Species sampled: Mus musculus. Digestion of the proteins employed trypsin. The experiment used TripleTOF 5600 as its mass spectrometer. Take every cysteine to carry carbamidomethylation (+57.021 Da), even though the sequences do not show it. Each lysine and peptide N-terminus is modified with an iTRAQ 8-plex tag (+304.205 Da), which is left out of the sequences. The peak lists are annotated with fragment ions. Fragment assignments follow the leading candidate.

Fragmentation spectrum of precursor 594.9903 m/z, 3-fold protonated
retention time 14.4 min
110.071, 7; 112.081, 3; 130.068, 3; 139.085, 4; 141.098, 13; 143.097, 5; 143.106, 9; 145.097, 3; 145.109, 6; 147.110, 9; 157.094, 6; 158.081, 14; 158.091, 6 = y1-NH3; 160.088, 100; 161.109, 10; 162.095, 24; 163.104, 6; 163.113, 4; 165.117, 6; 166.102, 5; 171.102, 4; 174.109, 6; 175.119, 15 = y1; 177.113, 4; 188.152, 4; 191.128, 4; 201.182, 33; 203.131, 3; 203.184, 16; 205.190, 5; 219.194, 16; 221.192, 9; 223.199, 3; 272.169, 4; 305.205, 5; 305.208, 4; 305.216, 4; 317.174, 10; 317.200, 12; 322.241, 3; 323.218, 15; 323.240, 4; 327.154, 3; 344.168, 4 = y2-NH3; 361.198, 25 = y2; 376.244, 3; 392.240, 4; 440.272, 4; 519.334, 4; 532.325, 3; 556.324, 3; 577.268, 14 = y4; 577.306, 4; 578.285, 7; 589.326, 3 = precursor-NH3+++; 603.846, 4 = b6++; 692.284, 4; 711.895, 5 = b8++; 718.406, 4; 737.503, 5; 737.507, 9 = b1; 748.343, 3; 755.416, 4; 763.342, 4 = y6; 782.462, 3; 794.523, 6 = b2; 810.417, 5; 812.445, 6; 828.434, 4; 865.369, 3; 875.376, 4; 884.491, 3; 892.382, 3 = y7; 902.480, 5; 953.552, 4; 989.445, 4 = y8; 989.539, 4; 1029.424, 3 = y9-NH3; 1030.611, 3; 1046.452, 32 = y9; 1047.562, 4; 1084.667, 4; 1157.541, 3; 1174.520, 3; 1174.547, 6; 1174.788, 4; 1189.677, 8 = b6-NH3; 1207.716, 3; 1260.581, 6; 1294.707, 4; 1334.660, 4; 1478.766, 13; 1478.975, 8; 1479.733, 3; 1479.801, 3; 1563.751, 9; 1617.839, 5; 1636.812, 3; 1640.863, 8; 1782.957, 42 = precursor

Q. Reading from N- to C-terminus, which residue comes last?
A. Arginine, written R.

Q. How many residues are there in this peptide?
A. 10 amino acid residues.

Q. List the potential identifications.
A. KGPEADSEWR
Reliability: secure
Runners-up: none close